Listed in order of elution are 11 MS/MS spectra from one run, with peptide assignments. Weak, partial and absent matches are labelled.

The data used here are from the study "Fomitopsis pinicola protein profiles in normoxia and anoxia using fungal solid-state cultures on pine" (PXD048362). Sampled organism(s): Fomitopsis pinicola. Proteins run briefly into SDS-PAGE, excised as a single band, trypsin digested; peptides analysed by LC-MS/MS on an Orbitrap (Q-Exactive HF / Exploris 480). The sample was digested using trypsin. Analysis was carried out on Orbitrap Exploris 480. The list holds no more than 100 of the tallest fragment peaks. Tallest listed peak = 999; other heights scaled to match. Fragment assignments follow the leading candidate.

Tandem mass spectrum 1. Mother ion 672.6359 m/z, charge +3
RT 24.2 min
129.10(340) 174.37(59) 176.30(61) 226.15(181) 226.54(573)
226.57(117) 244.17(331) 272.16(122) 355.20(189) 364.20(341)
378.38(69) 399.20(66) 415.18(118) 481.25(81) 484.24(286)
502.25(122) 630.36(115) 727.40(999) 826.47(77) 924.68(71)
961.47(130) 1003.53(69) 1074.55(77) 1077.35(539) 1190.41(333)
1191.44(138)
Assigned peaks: 244.17 -> y2 | 502.25 -> y4 | 727.40 -> y6 | 364.20 -> y6++ | 826.47 -> y7 | 1077.35 -> b9 | 129.10 -> y1-H2O | 226.15 -> y2-H2O | 355.20 -> y3-H2O | 484.24 -> y4-H2O
Proposed peptide: KEDDDEDDDLVPKEEPK
How sure: 0.90
Could also be: none

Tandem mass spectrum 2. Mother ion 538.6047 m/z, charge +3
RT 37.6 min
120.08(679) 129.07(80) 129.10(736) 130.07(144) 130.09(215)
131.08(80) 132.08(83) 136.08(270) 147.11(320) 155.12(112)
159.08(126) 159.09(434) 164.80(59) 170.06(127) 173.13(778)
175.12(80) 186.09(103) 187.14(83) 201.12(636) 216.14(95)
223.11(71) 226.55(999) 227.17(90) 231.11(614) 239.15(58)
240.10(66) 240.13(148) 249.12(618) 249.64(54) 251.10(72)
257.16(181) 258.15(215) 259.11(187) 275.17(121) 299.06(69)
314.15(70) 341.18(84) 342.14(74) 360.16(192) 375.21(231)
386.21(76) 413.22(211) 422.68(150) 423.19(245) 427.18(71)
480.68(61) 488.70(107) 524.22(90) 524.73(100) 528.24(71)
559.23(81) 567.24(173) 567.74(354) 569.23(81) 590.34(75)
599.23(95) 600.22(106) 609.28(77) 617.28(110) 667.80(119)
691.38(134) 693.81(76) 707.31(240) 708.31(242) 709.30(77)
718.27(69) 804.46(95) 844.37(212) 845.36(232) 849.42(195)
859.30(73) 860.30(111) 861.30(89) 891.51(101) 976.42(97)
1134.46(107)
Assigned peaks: 147.11 -> y1 | 375.21 -> y3 | 590.34 -> y5 | 691.38 -> y6 | 804.46 -> y7 | 891.51 -> y8 | 524.22 -> b4 | 129.10 -> y1-H2O | 130.09 -> y1-NH3 | 136.08 -> immonium Y | 159.09 -> immonium W
Proposed peptide: WSSYAQSLTSKPMK
How sure: 0.90
Could also be: none

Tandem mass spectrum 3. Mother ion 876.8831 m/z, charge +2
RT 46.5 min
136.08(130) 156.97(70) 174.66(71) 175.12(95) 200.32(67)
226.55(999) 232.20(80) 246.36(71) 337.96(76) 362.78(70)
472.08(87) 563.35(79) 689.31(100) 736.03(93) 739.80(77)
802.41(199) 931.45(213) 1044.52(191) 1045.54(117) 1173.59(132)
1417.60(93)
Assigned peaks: 175.12 -> y1 | 689.31 -> y5 | 802.41 -> y6 | 931.45 -> y7 | 1044.52 -> y8 | 1173.59 -> y9 | 136.08 -> immonium Y
Proposed peptide: YGDEDELELEQQER
How sure: 0.90
Could also be: none

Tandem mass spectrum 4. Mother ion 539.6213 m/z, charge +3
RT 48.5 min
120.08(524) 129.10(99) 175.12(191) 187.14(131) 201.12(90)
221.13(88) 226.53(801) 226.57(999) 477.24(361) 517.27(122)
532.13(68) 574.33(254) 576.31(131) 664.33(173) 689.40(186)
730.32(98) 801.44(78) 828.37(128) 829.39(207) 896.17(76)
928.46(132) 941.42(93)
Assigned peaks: 175.12 -> y1 | 477.24 -> y5 | 576.31 -> y6 | 689.40 -> y7 | 829.39 -> b7 | 928.46 -> b8
Proposed peptide: KEDIDEVVLVGGSTR
How sure: 0.90
Could also be: none

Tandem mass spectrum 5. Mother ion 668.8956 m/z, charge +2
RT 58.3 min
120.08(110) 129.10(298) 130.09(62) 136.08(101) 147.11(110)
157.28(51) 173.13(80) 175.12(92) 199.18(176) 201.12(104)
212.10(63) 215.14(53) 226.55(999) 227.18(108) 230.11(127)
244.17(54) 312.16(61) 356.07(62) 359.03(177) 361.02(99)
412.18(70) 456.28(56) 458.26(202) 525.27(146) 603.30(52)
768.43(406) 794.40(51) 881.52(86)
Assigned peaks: 147.11 -> y1 | 244.17 -> y2 | 768.43 -> y7 | 881.52 -> y8 | 227.18 -> b2 | 456.28 -> b4 | 129.10 -> y1-H2O | 130.09 -> y1-NH3 | 199.18 -> a2 | 412.18 -> internal PAEN | 525.27 -> internal PAENL
Proposed peptide: LLTQIPAENLPK
How sure: 0.90
Could also be: none

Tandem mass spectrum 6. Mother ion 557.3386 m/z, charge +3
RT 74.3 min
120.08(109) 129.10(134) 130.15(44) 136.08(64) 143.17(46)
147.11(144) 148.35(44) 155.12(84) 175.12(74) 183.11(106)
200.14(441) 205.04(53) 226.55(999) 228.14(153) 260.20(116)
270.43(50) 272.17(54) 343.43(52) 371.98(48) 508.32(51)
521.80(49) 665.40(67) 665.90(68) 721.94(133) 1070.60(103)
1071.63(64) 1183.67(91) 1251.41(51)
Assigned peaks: 147.11 -> y1 | 260.20 -> y2 | 508.32 -> y8++ | 665.40 -> y12++ | 721.94 -> y13++ | 228.14 -> b2 | 129.10 -> y1-H2O | 200.14 -> a2 | 120.08 -> immonium F | 665.90 -> y12++ iso1
Proposed peptide: NILGGTVFREPIILK
How sure: 0.90
Could also be: none

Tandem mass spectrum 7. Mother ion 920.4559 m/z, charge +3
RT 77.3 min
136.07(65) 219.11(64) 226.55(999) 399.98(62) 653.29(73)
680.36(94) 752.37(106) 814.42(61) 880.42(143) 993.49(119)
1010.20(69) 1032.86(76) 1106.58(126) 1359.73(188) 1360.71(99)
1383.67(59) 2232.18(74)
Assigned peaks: 653.29 -> y5 | 752.37 -> y6 | 880.42 -> y7 | 993.49 -> y8 | 1106.58 -> y9 | 1359.73 -> y12 | 680.36 -> y12++ | 136.07 -> immonium Y
Proposed peptide: KSEIFSTYSDNQPGVLIQVYEGER
How sure: 0.90
Could also be: none

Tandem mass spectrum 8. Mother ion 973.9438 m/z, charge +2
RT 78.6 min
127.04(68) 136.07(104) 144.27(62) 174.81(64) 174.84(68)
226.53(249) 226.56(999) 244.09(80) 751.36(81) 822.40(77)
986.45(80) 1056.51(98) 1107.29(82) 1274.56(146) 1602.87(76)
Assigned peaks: 751.36 -> y7 | 822.40 -> y8 | 1056.51 -> y10 | 1274.56 -> y12 | 244.09 -> b3 | 136.07 -> immonium Y
Proposed peptide: DGAGSATLSMAYAGAEFAEK
How sure: 0.90
Could also be: none

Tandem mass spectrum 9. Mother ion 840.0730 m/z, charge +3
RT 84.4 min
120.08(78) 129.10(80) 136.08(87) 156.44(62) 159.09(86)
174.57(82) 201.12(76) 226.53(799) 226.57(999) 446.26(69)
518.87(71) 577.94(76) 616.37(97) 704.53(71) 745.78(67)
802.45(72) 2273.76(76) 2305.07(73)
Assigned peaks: 446.26 -> y4 | 616.37 -> y6 | 802.45 -> y7 | 201.12 -> a2 | 120.08 -> immonium F | 159.09 -> immonium W
Proposed peptide: LDTLVAHDFDAGAM(+15.99)ENWGLITGR
How sure: 0.60
Could also be: something unlisted, 0.40

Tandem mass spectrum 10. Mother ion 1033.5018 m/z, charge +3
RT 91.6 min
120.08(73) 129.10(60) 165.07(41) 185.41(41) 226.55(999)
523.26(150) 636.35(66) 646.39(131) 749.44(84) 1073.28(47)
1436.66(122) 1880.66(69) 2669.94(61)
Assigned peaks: 523.26 -> y5 | 636.35 -> y6 | 749.44 -> y7 | 1436.66 -> y13 | 646.39 -> b6 | 120.08 -> immonium F
Proposed peptide: KVTAFVPNDGC(+57.02)LNFVDDNDEVLISGFGR
How sure: 0.60
Could also be: something unlisted, 0.40

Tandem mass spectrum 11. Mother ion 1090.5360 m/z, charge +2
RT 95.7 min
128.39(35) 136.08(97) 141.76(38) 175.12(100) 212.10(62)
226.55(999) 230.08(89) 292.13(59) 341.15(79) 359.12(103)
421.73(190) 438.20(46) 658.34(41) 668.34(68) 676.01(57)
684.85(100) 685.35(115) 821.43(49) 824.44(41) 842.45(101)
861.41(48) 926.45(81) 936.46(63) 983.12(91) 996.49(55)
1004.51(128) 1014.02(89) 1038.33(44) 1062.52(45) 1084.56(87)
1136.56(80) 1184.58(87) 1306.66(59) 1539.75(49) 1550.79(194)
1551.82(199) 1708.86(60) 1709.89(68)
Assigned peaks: 175.12 -> y1 | 821.43 -> y7 | 936.46 -> y8 | 1136.56 -> y10 | 1306.66 -> y12 | 1550.79 -> y14 | 1708.86 -> y16 | 230.08 -> b2 | 359.12 -> b3
Proposed peptide: NDELGTPFGITVDFASVQNR
How sure: 0.90
Could also be: none